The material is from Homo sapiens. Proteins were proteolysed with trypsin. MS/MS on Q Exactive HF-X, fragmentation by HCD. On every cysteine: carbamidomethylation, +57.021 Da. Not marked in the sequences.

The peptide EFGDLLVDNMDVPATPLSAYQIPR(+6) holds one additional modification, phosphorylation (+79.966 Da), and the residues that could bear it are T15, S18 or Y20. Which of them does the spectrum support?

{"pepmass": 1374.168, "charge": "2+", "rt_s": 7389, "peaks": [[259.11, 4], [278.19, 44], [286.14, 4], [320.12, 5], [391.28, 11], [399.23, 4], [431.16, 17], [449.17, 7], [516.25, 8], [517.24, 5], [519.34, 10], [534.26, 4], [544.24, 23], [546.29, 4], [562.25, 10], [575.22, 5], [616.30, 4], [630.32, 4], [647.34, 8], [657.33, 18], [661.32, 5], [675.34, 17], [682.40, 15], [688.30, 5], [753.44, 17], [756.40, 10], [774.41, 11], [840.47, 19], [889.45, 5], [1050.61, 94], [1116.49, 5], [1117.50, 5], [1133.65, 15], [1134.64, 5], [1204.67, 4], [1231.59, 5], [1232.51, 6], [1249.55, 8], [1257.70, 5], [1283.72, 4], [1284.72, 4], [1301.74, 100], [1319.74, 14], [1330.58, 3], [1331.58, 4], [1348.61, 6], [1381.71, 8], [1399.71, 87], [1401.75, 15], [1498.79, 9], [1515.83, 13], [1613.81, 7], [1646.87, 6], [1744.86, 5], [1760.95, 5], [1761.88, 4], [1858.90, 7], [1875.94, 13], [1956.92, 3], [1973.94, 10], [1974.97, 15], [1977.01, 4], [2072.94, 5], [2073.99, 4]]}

ion(s): y7 at 840.47 and y9 at 1050.61 | fits: T15 | does not fit: S18. Evidence: y6 at 753.44, y7 at 840.47 and y9 at 1050.61. Fits T15. Does not fit Y20. Modified at T15: EFGDLLVDNMDVPAT(ph)PLSAYQIPR(+6).

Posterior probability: 99%
Peak assignments: {"278.19": "y2", "391.28": "y3", "519.34": "y4", "682.40": "y5", "753.44": "y6", "840.47": "y7", "1050.61": "y9", "1399.71": "y12", "1498.79": "y13", "1613.81": "y14", "1744.86": "y15", "1858.90": "y16", "1973.94": "y17", "449.17": "b4", "562.25": "b5", "675.34": "b6", "774.41": "b7", "1249.55": "b11", "1348.61": "b12", "1133.65": "y10-H3PO4", "1204.67": "y11-H3PO4", "1301.74": "y12-H3PO4", "1381.71": "y12-H2O", "1515.83": "y14-H3PO4", "1646.87": "y15-H3PO4", "1875.94": "y17-H3PO4", "259.11": "b2-H2O", "431.16": "b4-H2O", "544.24": "b5-H2O", "657.33": "b6-H2O", "756.40": "b7-H2O", "1116.49": "b10-H2O", "1117.50": "b10-NH3", "1232.51": "b11-NH3", "1331.58": "b12-NH3", "534.26": "a5", "647.34": "a6", "286.14": "GDL internal", "320.12": "FGD internal", "399.23": "GDLL internal"}